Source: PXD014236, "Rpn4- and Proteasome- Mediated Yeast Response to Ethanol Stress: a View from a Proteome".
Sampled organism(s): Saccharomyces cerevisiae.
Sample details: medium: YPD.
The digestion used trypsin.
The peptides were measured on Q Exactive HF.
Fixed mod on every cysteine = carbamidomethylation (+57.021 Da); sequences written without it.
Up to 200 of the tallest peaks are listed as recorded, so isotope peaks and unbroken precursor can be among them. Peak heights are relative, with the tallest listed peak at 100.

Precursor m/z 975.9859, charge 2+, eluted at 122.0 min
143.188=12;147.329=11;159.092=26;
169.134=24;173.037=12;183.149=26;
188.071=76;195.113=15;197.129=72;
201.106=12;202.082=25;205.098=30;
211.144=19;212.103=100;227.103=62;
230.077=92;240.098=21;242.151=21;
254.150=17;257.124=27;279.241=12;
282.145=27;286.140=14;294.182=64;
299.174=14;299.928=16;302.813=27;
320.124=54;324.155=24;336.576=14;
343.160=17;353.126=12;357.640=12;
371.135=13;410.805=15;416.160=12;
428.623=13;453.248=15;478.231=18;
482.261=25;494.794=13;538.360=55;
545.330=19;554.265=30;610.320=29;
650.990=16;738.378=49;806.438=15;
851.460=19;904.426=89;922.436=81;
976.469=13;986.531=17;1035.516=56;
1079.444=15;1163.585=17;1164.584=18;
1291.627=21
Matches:
1. VPMPEPPSSLQQLINDW	very high, 99%
Error: +0.8 ppm
Bond coverage: 8 of 16
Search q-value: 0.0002
Protein: Uncharacterized protein YML079W (YML079W, Q03629)
Location: 21-37
Species: Saccharomyces cerevisiae
Measured neutral mass: 1949.957 Da
Order not shown by the fragments: V1-P2, M3-E5, P6-S9, L13-N15
Matched peaks: 205.098 -> y1 | 320.124 -> y2 | 197.129 -> b2 | 554.265 -> b5 | 922.436 -> b9 | 1035.516 -> b10 | 1163.585 -> b11 | 1291.627 -> b12 | 416.160 -> y3-H2O | 904.426 -> b9-H2O | 169.134 -> a2 | 282.145 -> int(PPS) | 324.155 -> int(PEP) | 343.160 -> int(IND) | 482.261 -> int(PPSSL) | 610.320 -> int(PPSSLQ) | 159.092 -> imm W | 1164.584 -> b11 M+1